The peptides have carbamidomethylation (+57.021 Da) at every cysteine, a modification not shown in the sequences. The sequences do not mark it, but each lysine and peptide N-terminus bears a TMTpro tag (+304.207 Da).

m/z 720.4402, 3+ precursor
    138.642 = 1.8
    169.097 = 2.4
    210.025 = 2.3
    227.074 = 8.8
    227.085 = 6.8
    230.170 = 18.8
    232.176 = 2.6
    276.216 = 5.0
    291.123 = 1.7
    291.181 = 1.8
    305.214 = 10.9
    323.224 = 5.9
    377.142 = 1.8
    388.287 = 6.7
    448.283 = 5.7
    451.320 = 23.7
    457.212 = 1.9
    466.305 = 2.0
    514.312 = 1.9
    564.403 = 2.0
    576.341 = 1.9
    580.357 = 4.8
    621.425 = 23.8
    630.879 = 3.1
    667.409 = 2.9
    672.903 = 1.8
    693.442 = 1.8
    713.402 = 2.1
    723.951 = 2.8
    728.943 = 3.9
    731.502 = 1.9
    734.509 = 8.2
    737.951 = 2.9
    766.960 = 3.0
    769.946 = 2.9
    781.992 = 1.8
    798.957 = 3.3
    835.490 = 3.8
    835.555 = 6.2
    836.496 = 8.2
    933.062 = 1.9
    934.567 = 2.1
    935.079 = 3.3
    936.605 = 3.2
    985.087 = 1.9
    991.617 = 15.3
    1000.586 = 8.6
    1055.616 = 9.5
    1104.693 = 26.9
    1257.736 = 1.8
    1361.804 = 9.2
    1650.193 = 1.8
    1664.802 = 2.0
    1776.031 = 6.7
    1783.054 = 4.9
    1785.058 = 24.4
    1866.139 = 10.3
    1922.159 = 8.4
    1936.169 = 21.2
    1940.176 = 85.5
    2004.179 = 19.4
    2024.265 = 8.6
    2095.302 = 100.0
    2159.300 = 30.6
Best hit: M[Oxidation]NGKPATTIGIK - 0.99
Elemental formula: C77[13C]21H170N18[15N]6O26S
Theoretical neutral mass: 2158.2965 Da
Error: +1.0 ppm
Share of listed intensity explained: 28%
Cleavages seen: 7 of 11
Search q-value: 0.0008
Neutral mass: 2158.299 Da
Order not fixed by the main ion series: M1-K4, P5-A6
Annotation:
2159.300 → prec
1104.693 → y8
621.425 → y3
451.320 → y1
991.617 → b4-CH4SO
305.214 → whole tag
1055.616 → b4
1361.804 → b8-CH4SO
734.509 → y4
835.555 → y5
936.605 → y6
769.946 → b9^2
713.402 → b8^2
564.403 → y2

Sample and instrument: Protein cleavage by trypsin. The peptides were measured on Orbitrap Exploris 480. The software merged each recognised isotope cluster into one peak at charge 1.